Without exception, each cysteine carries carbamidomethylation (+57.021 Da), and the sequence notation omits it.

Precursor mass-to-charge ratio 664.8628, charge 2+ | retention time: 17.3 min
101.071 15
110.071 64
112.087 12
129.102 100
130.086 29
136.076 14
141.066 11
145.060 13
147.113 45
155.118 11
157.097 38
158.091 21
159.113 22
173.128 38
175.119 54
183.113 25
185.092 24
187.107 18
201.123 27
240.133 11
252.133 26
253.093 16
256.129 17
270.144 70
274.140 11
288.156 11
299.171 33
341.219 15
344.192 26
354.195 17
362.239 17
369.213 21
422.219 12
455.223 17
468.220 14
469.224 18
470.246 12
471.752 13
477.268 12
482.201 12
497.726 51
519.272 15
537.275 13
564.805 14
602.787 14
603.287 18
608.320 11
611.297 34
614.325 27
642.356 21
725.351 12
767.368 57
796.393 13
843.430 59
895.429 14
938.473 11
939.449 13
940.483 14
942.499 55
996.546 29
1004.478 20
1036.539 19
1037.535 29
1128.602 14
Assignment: LSSVVTQHDSKK
Estimated confidence: confident, 99%
Lower-ranked matches: n/a
Chemical formula: C56H97N17O20; Theoretical neutral mass: 1327.7096 Da; Error: +1.1 ppm; Share of listed intensity explained: 48%; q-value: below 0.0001; Measured neutral mass: 1327.711 Da; Residues the ladder does not order: T6-Q7, S10-K11
Annotation: 129.102: y1-H2O | 270.144: b3-H2O | 110.071: immonium H | 843.430: y7 | 942.499: y8 | 147.113: y1 | 173.128: a2 | 130.086: y1-NH3 | 614.325: y5 | 201.123: b2 | 183.113: b2-H2O | 369.213: b4-H2O | 256.129: int(SSV-H2O) | 362.239: y3 | 101.071: immonium Q | 1128.602: y10 | 564.805: y10^2 | 468.220: int(HDSK) | 471.752: y8^2 | 725.351: y6-NH3 | 477.268: y4 | 422.219: y7^2 | 482.201: int(TQHD) | 608.320: y11^2 | 274.140: int(SSV) | 288.156: b3

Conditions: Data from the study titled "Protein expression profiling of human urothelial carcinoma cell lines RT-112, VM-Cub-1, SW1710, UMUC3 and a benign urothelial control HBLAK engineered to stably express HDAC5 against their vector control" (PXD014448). Biological source: Homo sapiens. Sample details: strain: UM-UC-3; material: cultured cells; genotype: HDAC5 overexpression (lentiviral); health: urothelial carcinoma; medium: DMEM GlutaMAX with 10% fetal calf serum. Proteins were subjected to digestion with trypsin. Data were collected with HCD fragmentation on Q Exactive.